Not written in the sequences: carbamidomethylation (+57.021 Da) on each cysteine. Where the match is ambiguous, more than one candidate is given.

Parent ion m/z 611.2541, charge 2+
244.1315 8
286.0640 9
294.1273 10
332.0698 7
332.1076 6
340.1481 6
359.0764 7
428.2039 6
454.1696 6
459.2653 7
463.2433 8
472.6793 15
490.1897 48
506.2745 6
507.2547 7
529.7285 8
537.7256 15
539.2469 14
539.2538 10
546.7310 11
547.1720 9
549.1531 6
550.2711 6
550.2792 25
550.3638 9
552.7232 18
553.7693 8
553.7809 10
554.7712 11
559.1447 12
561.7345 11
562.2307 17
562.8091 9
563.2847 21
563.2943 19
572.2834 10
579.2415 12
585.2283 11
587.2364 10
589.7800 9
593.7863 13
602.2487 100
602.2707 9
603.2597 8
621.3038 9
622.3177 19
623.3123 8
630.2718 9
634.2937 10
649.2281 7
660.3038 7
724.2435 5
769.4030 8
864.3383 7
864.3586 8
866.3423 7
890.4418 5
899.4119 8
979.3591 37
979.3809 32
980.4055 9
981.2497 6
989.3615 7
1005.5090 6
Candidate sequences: {"EIDY(+79.97)ASCKR": 0.99}
Modified residues: phosphorylation on Y4; Chemical formula: C47H77N14O20PS; Theoretical neutral mass: 1220.4897 Da; Error: +3.2 ppm; Explained intensity: 33%; Bond coverage: 6 of 8
What each peak is: 340.1481 is b3-H2O, 463.2433 is y3, 490.1897 is y7^2+, 537.7256 is y8-H2O^2+, 546.7310 is y8^2+, 550.2792 is y4, 602.2487 is precursor-H2O^2+, 621.3038 is y5, 864.3383 is y6, 979.3809 is y7

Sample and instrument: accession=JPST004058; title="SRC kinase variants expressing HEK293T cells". The biological source of the sample is Homo sapiens. Experimental condition: strain: HEK293T; material: cell lysate; extract: TiO2 phosphopeptide enrichment. Digest: trypsin.